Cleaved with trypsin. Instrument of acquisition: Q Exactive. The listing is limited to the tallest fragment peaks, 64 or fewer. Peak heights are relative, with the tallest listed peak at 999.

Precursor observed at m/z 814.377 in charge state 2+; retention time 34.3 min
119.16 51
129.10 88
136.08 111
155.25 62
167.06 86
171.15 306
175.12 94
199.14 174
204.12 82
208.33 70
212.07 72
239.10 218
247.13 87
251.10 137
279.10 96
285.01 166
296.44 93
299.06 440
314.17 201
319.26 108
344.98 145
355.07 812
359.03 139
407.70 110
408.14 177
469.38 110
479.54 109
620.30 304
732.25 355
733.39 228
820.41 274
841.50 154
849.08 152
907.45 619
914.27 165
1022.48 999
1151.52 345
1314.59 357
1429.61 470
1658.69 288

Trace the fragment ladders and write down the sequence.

For the precursor at m/z 814.377 in charge state 2+, the neutral mass is 1626.739 Da.

The y ions, taken from the C-terminus, build up from water plus a proton (19.018):
y1 175.12: +156.10 = R
y? 620.30: +445.18 = a gap (residues unknown)
y? 733.39: +113.09 = L/I
y? 820.41: +87.02 = S
y? 907.45: +87.04 = S
y? 1022.48: +115.03 = D
y? 1151.52: +129.04 = E
y? 1314.59: +163.07 = Y
y? 1429.61: +115.02 = D
Final y -> MH+: 198.14 = tentatively V + V

b ladder (N-terminus first), start = proton (1.007):
b2 199.14: +198.13 = tentatively V + V
b3 314.17: +115.03 = D

From these steps alone: <198.13>DYEDSSL<445.18>R. Any L could be I.

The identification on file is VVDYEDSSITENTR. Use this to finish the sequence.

- VV: calculated 198.137, observed 198.13
- TENT: calculated 445.181, observed 445.18
Its calculated mass is 1626.737 Da, and the precursor gives 1626.739.

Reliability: 0.99
Identified fragments:
1022.48 → y(9)
907.45 → y(8)
1429.61 → y(12)
1314.59 → y(11)
1151.52 → y(10)
171.15 → a(2)
620.30 → y(5)
820.41 → y(7)
733.39 → y(6)
314.17 → b(3)
408.14 → int. DYE
199.14 → b(2)
251.10 → int. DY-CO
136.08 → imm(Y)
279.10 → int. DY
175.12 → y(1)